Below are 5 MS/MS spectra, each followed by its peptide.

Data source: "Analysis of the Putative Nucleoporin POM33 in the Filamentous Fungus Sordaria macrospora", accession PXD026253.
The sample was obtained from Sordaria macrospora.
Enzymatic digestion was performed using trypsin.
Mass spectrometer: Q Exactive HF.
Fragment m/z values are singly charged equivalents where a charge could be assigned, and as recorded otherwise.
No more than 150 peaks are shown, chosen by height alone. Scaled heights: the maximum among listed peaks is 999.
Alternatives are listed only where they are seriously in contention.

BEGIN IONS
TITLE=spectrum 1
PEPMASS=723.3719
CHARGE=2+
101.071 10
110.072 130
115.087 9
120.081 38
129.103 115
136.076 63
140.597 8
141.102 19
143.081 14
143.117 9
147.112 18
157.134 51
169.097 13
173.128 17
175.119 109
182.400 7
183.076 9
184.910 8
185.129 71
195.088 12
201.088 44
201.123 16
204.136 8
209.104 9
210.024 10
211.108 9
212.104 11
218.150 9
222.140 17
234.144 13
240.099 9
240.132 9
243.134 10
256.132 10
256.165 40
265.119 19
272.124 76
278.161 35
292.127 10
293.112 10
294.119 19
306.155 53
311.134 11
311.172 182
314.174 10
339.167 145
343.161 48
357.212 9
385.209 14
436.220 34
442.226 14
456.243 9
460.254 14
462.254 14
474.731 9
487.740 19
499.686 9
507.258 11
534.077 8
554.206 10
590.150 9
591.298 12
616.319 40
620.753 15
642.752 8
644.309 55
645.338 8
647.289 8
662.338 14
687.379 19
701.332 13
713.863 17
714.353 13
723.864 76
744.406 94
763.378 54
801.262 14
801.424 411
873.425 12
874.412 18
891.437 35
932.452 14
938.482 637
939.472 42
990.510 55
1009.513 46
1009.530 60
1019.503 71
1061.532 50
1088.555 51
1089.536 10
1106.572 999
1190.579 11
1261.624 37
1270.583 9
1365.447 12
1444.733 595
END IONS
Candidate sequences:
* IAAEAVQTAEEVSK: good
Marked peaks: y1 +K at 147.112, y2 +S at 234.144, y4 +EV at 462.254, y5 +E at 591.298, y6 +A at 662.338, y7 +T at 763.378, y8 +Q at 891.437, y9 +V at 990.510, y10 +A at 1061.532, y11 +E at 1190.579, y12 +A at 1261.624, b2 +IA at 185.129, b3 +A at 256.165, b4 +E at 385.209, b5 +A at 456.243, y1-18 at 129.103, y8-18 at 873.425, y8-17 at 874.412, a2 at 157.134, a4 at 357.212, immonium Q at 101.071

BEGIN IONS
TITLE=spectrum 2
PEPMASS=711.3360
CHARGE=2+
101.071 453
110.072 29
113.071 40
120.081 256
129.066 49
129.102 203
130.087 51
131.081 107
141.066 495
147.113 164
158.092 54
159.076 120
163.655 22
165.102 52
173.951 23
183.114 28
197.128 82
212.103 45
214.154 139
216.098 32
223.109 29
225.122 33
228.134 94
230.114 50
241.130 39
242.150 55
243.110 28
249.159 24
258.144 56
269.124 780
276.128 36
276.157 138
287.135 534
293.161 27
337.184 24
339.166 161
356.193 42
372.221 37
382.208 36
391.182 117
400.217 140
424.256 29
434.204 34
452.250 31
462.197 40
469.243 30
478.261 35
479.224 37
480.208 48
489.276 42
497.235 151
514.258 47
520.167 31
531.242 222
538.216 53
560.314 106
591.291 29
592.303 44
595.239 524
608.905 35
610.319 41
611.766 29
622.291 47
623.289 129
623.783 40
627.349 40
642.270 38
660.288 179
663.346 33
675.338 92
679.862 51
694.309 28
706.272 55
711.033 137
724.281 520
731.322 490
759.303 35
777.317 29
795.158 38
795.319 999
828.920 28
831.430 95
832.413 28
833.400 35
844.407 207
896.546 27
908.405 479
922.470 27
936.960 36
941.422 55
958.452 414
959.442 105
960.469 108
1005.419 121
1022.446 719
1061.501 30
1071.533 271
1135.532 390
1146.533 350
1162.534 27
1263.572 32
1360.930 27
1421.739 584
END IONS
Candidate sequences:
* GTQLNLAEGM[+15.9949]DEK: firm
Marked peaks: y1 +K at 147.113, y2 +E at 276.157, y3 +D at 391.182, y4 +M[+15.9949] at 538.216, y5 +G at 595.239, y6 +E at 724.281, y7 +A at 795.319, y8 +L at 908.405, y9 +N at 1022.446, y10 +L at 1135.532, y11 +Q at 1263.572, b2 +GT at 159.076, b3 +Q at 287.135, b4 +L at 400.217, b5 +N at 514.258, b6 +L at 627.349, y1-18 at 129.102, y1-17 at 130.087, y2-18 at 258.144, y5-64 at 531.242, y6-18 at 706.272, y7-64 at 731.322, y7-18 at 777.317, y8-64 at 844.407, y9-64 at 958.452, y9-17 at 1005.419, y10-64 at 1071.533, y11-18^2+ at 623.289, b2-18 at 141.066, b3-18 at 269.124, b4-18 at 382.208, b5-17 at 497.235, b6-17 at 610.319, a2 at 131.081, a4 at 372.221, TQ-18 internal at 212.103, QL-28 internal at 214.154, LN internal at 228.134, TQ internal at 230.114, QL internal at 242.150, QLN internal at 356.193, immonium Q at 101.071

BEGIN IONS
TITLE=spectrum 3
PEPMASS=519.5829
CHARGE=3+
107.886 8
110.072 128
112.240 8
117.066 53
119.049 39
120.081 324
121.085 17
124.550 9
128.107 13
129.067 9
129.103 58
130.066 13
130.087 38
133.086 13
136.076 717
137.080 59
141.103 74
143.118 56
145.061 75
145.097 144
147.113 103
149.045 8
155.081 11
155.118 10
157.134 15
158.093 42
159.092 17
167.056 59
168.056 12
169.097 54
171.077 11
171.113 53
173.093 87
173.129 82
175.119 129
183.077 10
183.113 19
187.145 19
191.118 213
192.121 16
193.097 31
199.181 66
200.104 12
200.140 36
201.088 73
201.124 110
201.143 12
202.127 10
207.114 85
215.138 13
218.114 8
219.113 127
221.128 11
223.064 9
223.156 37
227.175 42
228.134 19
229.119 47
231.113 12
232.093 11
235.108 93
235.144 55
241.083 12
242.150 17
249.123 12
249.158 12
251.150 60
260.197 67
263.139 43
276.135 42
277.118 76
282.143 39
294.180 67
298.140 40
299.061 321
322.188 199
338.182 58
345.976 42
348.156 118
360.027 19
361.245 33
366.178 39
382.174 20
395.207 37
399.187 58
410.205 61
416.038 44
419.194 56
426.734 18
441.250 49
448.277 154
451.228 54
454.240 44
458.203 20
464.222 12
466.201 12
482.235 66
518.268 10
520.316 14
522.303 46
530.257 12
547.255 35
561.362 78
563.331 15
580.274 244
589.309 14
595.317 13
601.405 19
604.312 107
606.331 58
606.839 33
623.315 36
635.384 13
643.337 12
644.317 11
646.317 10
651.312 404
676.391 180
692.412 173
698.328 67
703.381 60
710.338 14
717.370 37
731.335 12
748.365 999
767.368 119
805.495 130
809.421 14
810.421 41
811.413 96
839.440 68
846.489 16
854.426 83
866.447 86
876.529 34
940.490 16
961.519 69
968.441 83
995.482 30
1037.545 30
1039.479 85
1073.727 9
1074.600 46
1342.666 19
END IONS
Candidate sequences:
* AFEAVAGYPAEEFR: firm
Marked peaks: y1 +R at 175.119, y2 +F at 322.188, y3 +E at 451.228, y4 +E at 580.274, y5 +A at 651.312, y6 +P at 748.365, y8 +GY at 968.441, y9 +A at 1039.479, b2 +AF at 219.113, b3 +E at 348.156, b4 +A at 419.194, b7 +VAG at 646.317, y1-17 at 158.093, y6-17 at 731.335, a2 at 191.118, AG internal at 129.067, PA-28 internal at 141.103, AV-28 internal at 143.118, PA internal at 169.097, AV internal at 171.113, EA-28 internal at 173.093, EA-18 internal at 183.077, EA internal at 201.088, VAG internal at 228.134, AVA internal at 242.150, FE-28 internal at 249.123, FE internal at 277.118, PAE internal at 298.140, immonium F at 120.081, immonium Y at 136.076, immonium F isotope at 121.085, immonium Y isotope at 137.080, a2 isotope at 192.121

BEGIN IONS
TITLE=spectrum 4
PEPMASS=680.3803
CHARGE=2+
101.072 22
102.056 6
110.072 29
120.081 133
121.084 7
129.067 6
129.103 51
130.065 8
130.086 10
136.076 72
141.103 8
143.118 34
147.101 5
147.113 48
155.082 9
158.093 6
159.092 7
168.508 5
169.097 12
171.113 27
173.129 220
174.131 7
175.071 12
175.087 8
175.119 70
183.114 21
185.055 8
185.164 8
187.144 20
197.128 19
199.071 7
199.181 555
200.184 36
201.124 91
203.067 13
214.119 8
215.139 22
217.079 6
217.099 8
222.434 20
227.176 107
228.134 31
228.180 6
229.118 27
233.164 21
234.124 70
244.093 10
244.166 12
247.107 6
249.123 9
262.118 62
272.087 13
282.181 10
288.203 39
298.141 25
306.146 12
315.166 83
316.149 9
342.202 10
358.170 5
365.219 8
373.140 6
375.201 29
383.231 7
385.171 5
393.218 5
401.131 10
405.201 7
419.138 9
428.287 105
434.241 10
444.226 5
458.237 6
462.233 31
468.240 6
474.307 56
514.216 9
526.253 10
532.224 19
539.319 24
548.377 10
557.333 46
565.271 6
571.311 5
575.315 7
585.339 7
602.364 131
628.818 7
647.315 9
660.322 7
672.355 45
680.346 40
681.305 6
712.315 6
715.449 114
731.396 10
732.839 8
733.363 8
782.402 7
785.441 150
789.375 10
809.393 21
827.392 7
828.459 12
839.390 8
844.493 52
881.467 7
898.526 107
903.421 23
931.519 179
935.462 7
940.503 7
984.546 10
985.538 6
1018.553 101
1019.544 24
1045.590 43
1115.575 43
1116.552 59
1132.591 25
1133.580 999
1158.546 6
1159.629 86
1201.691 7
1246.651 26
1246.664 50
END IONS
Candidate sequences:
* TVNFILDEPAIK: firm
Marked peaks: y1 +K at 147.113, y4 +PAI at 428.287, y5 +E at 557.333, y6 +D at 672.355, y7 +L at 785.441, y7^2+ at 393.218, y8 +I at 898.526, y9 +F at 1045.590, y10 +N at 1159.629, b2 +TV at 201.124, b3 +N at 315.166, b4 +F at 462.233, b5 +I at 575.315, y1-18 at 129.103, y1-17 at 130.086, y5-18 at 539.319, y10-18^2+ at 571.311, b2-18 at 183.114, b3-17 at 298.141, b4-18 at 444.226, a2 at 173.129, a4 at 434.241, PAI internal at 282.181, ILD internal at 342.202, NFI internal at 375.201, immonium E at 102.056, immonium F at 120.081, immonium F isotope at 121.084, a2 isotope at 174.131

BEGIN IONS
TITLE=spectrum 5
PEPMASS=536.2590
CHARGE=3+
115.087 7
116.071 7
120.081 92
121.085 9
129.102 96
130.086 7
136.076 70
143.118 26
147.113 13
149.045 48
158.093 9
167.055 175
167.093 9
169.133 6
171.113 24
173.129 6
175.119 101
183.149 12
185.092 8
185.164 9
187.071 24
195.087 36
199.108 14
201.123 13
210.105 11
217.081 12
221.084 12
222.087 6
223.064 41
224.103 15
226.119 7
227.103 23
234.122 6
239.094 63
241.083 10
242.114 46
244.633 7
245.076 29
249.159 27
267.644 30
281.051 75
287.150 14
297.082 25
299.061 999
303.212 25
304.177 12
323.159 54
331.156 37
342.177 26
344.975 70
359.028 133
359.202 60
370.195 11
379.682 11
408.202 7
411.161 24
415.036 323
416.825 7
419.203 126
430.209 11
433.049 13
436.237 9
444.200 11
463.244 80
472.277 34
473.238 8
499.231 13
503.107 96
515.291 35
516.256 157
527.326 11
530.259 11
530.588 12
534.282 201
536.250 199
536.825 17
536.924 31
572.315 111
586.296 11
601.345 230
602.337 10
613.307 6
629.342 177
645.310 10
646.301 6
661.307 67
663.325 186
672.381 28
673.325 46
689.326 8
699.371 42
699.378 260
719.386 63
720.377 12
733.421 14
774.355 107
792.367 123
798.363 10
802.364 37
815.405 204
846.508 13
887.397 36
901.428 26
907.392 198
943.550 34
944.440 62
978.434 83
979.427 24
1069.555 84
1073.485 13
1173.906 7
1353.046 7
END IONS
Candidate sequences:
* FRDPLADEEAC[+57.0215]KR: firm
Marked peaks: y1 +R at 175.119, y2 +K at 303.212, y3 +C[+57.0215] at 463.244, y4 +A at 534.282, y4^2+ at 267.644, y5 +E at 663.325, y6 +E at 792.367, y7 +D at 907.392, y8 +A at 978.434, b2 +FR at 304.177, b3 +D at 419.203, b3^2+ at 210.105, b4 +P at 516.256, b5 +L at 629.342, b7 +AD at 815.405, b7^2+ at 408.202, b8 +E at 944.440, b9 +E at 1073.485, y1-17 at 158.093, y5-18 at 645.310, y5-17 at 646.301, y5-18^2+ at 323.159, y6-18 at 774.355, b2-17 at 287.150, b4-17 at 499.231, b6-17^2+ at 342.177, a5 at 601.345, precursor-18^3+ at 530.259, precursor-17^3+ at 530.588, immonium F at 120.081, immonium F isotope at 121.085